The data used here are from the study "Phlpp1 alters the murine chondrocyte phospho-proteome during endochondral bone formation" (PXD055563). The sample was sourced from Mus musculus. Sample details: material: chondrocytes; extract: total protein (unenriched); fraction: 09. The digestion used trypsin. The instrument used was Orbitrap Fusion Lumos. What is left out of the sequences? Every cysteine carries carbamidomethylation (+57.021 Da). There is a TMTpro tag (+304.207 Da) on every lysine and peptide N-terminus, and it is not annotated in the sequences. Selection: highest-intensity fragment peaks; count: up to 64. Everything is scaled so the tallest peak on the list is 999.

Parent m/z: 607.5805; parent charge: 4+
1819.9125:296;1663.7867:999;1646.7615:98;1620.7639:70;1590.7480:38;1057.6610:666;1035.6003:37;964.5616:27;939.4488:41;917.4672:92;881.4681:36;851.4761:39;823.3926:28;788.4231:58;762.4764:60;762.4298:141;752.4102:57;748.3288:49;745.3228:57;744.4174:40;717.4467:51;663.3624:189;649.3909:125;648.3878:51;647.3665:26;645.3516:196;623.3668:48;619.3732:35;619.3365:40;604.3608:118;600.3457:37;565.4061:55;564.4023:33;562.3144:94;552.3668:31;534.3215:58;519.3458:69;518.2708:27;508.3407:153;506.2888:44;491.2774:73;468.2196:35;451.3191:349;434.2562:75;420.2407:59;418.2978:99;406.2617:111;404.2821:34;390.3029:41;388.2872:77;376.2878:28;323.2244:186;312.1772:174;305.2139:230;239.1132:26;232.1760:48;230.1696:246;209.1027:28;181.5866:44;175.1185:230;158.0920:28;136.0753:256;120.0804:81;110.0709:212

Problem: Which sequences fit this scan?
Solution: EGATVYATGTHALVEDGK [0.99]

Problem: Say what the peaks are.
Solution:
110.0709  H immonium
136.0753  Y immonium
305.2139  intact tag
406.2617  a(1)+
434.2562  b(1)+
451.3191  y(1)+
491.2774  b(2)+
508.3407  y(2)+
534.3215  a(3)+
562.3144  b(3)+
623.3668  y(3)+
645.3516  b(4)-H2O+
663.3624  b(4)+
744.4174  b(5)-H2O+
752.4102  y(4)+
762.4298  b(5)+
851.4761  y(5)+
964.5616  y(6)+
1035.6003  y(7)+

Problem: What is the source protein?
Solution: Pyrroline-5-carboxylate reductase 2 (Pycr2, Q922Q4), residues 130 to 147.

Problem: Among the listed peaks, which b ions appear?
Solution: b1, b2, b3, b4 and b5.